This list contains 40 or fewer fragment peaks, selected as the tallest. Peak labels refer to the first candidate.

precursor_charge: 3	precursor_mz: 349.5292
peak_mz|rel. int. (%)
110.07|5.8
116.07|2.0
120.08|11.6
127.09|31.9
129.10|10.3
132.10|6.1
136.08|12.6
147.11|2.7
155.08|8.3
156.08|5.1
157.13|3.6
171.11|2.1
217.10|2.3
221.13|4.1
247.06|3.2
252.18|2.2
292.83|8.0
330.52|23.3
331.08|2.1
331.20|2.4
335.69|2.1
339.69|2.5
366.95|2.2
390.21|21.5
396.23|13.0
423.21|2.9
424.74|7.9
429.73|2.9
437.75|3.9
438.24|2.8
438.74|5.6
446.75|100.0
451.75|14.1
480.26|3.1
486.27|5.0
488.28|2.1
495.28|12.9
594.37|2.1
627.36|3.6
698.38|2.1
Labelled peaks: 120.08 [Imm-F] | 127.09 [a2] | 132.10 [y1] | 155.08 [b2] | 330.52 [y8+++] | 396.23 [y6++] | 437.75 [y7-H2O++] | 438.24 [y7-NH3++] | 446.75 [y7++] | 486.27 [y8-H2O++] | 488.28 [y4] | 495.28 [y8++] | 627.36 [y5-NH3]
Putative IDs:
  GPTFRERAL	near certain, 99%
Molecular formula: C46H75N15O13; Theoretical neutral mass: 1045.5669 Da; Precursor error: -1.1 ppm; Backbone bonds with an ion: 5 of 8; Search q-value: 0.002; Protein match: Rho family-interacting cell polarization regulator 1 (RIPOR1, Q6ZS17); Organism: Homo sapiens; Stretches of unproven order: F4-R5, E6-A8

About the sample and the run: The sample was obtained from Homo sapiens. Sample conditions: strain: LP-1; material: cell line MHC class I immunopeptides; extract: sequential acetonitrile elution (mix). There was no protease digestion in this experiment. The fragmentation method was HCD, and the measurements were made on Q Exactive.